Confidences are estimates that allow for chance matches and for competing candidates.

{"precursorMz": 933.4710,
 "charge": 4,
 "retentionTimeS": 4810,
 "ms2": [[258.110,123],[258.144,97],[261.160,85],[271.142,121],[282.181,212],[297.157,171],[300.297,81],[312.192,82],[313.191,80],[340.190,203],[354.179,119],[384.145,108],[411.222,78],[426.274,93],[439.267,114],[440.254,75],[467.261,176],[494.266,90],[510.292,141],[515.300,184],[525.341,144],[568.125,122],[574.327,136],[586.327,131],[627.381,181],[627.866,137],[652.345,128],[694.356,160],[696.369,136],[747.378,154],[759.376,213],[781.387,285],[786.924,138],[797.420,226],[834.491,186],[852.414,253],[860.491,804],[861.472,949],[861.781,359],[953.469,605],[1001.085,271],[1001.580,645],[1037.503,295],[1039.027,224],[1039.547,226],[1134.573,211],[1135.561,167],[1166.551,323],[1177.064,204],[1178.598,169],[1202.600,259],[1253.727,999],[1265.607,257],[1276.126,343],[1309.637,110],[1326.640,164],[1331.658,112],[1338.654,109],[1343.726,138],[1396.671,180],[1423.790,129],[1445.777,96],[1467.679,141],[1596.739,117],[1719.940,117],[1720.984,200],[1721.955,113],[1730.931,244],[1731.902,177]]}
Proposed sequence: AVPEIWTPAGQQSSTTPVLGPSSTANSITASYQQQK
Confidence in the match: 0.90
Molecular formula: C162H256N44O57
Calculated monoisotopic mass: 3729.8486 Da
Error: +1.7 ppm
Intensity explained: 17%
Cleavages seen: 9 of 35
Taxon: Mus musculus
Measured neutral mass: 3729.855 Da
Order not shown by the fragments: A1-I5, P8-T16, P17-T24, A25-I28, Y32-K36
Labelled peaks: y2-NH3 at 258.144 | b5 at 510.292 | y5 at 694.356 | b6 at 696.369 | y6 at 781.387 | b7 at 797.420 | y7 at 852.414 | y8 at 953.469 | y20++ at 1039.027 | y10-H2O at 1135.561 | y12 at 1338.654 | y15-NH3 at 1596.739

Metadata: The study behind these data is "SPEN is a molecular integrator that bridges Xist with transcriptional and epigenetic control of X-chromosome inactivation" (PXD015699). Species sampled: Mus musculus. Conditions of this sample: material: nuclear extract; extract: GFP-trap immunoprecipitate. Proteolytic enzyme: trypsin. Acquisition details: instrument Q Exactive HF-X, fragmentation HCD.